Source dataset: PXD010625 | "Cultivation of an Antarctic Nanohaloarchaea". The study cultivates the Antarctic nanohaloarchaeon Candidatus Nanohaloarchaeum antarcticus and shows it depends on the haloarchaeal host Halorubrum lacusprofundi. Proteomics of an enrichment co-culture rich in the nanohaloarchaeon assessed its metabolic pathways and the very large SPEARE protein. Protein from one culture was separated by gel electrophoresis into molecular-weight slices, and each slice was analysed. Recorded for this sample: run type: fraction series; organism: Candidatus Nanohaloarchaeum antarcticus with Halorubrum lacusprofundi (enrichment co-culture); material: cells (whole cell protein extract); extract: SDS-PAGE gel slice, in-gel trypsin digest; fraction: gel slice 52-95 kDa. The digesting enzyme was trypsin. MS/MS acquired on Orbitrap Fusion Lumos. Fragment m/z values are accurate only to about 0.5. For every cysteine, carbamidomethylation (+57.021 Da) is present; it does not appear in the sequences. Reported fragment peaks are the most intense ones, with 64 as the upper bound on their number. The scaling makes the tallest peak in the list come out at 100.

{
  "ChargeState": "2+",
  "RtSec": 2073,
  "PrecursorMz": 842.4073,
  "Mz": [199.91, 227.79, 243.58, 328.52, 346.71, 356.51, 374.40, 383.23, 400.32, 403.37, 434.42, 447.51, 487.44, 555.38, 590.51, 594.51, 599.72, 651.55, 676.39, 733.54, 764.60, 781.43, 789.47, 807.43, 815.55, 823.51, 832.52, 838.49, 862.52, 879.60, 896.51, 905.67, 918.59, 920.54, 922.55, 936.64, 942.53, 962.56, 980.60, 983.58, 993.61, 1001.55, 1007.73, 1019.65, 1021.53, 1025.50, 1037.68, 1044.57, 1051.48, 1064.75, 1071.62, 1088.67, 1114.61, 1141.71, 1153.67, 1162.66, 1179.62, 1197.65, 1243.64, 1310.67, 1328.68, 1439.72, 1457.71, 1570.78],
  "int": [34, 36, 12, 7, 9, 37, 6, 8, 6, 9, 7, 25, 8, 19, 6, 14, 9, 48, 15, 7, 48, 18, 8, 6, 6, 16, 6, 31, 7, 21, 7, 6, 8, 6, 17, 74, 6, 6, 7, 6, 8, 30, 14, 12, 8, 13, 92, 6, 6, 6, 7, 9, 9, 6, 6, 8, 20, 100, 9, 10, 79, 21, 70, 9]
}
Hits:
#1 ILEMCTGDLGFTQAK (99%)
PTMs: only the fixed ones | Elemental formula: C72H118N18O24S2 | Error: -0.4 ppm | Observed mass: 1682.800 Da
Peak identities: 447.51 y4; 594.51 y5; 651.55 y6; 764.60 y7; 879.60 y8; 936.64 y9; 1037.68 y10; 1197.65 y11; 599.72 y11 2+; 1328.68 y12; 1457.71 y13; 1570.78 y14; 356.51 b3; 487.44 b4; 920.54 b8; 862.52 y8-NH3; 918.59 y9-H2O; 1019.65 y10-H2O; 1179.62 y11-H2O; 590.51 y11-H2O 2+; 1439.72 y13-H2O; 1310.67 y12-H2O or a12